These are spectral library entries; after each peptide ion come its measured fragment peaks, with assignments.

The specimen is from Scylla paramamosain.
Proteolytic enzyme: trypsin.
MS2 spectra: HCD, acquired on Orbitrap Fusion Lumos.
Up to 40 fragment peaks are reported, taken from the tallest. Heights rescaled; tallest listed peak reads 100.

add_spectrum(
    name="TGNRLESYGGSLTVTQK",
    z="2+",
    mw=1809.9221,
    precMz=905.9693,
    mz=np.array([110.071, 119.081, 127.087, 129.102, 130.086, 136.076, 147.113, 173.128, 175.119, 178.302, 201.123, 230.113, 240.134, 252.109, 257.161, 258.145, 376.219, 412.194, 429.220, 671.346, 740.367, 758.380, 893.446, 921.440, 978.465, 1007.490, 1035.484, 1094.521, 1104.506, 1122.517, 1207.605, 1235.600, 1264.625, 1292.619, 1308.653, 1318.637, 1336.648, 1363.693, 1407.721, 1508.769]),
    I=np.array([60, 21, 32, 84, 30, 46, 32, 39, 59, 72, 24, 31, 34, 23, 40, 69, 35, 30, 31, 48, 32, 28, 36, 31, 28, 21, 58, 73, 56, 91, 100, 23, 28, 29, 66, 49, 24, 29, 73, 28]),
    label=["", "", "", "y1-18", "y1-17", "immonium Y", "y1", "internal-SL-28", "", "", "internal-SL", "internal-TQ", "", "", "y2-18", "y2-17", "y3", "b4-17", "b4", "b6", "b7-18", "b7", "a8", "b8", "b9", "a10", "b10", "a11", "b11-18", "b11", "a12", "b12", "", "", "a13", "b13-18", "b13", "", "", ""]
)
P(correct): 0.99